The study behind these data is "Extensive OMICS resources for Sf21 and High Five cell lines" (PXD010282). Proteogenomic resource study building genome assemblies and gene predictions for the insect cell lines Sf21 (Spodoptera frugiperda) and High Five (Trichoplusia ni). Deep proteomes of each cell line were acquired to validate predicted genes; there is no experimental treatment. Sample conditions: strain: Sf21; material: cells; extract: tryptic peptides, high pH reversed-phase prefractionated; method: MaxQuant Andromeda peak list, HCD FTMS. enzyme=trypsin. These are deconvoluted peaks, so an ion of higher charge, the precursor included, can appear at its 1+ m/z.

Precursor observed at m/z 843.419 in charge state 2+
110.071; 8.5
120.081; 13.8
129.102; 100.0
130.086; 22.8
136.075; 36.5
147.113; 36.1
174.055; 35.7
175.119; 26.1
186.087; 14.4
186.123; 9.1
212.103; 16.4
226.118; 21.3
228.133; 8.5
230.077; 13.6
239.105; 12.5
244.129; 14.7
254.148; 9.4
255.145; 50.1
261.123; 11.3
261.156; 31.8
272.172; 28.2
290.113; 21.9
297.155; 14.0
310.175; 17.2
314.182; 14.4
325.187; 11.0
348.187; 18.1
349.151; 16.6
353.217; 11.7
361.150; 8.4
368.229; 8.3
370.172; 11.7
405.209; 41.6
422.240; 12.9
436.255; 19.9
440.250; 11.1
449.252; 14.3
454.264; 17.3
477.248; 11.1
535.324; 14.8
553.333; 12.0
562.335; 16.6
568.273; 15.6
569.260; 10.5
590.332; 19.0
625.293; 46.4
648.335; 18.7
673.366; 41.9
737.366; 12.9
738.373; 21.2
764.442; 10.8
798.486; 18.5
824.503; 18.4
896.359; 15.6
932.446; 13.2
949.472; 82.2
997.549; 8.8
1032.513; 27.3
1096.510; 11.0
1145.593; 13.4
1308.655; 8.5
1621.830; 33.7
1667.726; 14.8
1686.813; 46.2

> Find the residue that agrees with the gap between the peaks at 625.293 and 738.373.
Delta = 113.080; match: leucine or isoleucine (L/I) (residue mass 113.084).

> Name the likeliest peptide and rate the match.
KGQYLM(ox)PNIGYGSNK, 0.99

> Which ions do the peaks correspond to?
y1-H2O at 129.102, y9 at 949.472, y6 at 625.293, b6-CH4SO at 673.366, y4 at 405.209, imm(Y) at 136.075, y1 at 147.113, y2 at 261.156, y10-CH4SO at 1032.513, y1-NH3 at 130.086, y7 at 738.373, b5 at 590.332, y3 at 348.187, a5 at 562.335, int(GQY) at 349.151, y5 at 568.273, y2-NH3 at 244.129, b3 at 314.182, a4 at 449.252, b3-NH3 at 297.155, y11-CH4SO at 1145.593, y9-NH3 at 932.446, b6 at 737.366, b4 at 477.248, y10 at 1096.510, int(PNI) at 325.187, b2 at 186.123, b9-CH4SO at 997.549, y12-CH4SO at 1308.655

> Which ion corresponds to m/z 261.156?
m/z 261.156 corresponds to y2, i.e. the last 2 residues (NK), charge 1+.